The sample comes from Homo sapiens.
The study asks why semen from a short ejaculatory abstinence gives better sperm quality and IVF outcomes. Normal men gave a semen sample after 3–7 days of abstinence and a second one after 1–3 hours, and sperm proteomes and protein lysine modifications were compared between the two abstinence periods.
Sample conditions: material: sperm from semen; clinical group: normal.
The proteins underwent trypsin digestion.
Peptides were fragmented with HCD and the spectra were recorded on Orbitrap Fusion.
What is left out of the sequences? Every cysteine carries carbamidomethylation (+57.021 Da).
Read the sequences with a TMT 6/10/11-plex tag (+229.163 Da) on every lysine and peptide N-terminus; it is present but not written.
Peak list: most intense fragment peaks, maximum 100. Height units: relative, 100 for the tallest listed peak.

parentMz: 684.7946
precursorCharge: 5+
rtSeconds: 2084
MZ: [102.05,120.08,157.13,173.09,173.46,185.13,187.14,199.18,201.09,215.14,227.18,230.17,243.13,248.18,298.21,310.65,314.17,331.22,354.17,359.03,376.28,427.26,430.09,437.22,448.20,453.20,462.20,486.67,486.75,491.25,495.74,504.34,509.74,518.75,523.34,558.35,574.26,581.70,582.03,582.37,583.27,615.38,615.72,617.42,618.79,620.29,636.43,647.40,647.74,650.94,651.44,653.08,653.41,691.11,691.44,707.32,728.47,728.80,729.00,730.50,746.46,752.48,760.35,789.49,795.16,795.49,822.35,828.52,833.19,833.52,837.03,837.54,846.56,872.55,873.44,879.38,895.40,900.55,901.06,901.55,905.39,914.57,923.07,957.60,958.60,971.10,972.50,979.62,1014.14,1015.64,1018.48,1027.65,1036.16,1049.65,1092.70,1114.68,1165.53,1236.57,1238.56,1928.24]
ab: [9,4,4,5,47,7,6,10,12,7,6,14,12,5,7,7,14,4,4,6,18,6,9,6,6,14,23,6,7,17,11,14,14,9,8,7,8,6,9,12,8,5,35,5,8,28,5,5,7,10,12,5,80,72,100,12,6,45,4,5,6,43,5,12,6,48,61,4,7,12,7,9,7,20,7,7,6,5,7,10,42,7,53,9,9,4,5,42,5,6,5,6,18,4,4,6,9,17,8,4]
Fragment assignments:
y1 +K: 376.28
y2 +F: 523.34
y3 +L: 636.43
y5 +PL: 846.56
y7++ +PK: 650.94
y8++ +R: 729.00
y10++ +SE: 837.03
y10+++: 558.35
y11++ +A: 872.55
y11+++: 582.03
y12++ +T: 923.07
y12+++: 615.72
y13++ +L: 979.62
y13+++: 653.41
y14++ +L: 1036.16
y14+++: 691.11
y15++ +L: 1092.70
y15+++: 728.80
y16+++ +A: 752.48
y17+++ +E: 795.49
y18+++ +L: 833.19
b1 +T: 331.22
b2 +C: 491.25
b3 +E: 620.29
b4 +S: 707.32
b5 +D: 822.35
b8 +TLE: 1165.53
b9 +A: 1236.57
y10-NH3++: 828.52
y12-NH3++: 914.57
y13-NH3++: 971.10
y14-NH3++: 1027.65
b6-H2O: 905.39
b7-H2O: 1018.48
int. AL-CO: 157.13
int. TA: 173.09
int. AL: 185.13
int. TL-CO: 187.14
int. LL-CO: 199.18
int. EA: 201.09
int. TL: 215.14
int. LL: 227.18
int. LE: 243.13
int. ALL: 298.21
int. LEA: 314.17
int. LEAL: 427.26
immonium E: 102.05
immonium F: 120.08
cleaved tag: 230.17
y11+++ 13C: 582.37
y7++ 13C: 651.44
y14+++ 13C: 691.44
y18+++ 13C: 833.52
y10++ 13C: 837.54
Putative peptide: TCESDTLEALLLTASERPKPLLFK [99%]
Chemical formula: C145[13C]12H262N33[15N]3O45S; Precursor mass error: +0.4 ppm; Matched intensity: 73%; Organism: Homo sapiens; Order not shown by the fragments: S15-E16, P18-K19, P20-L21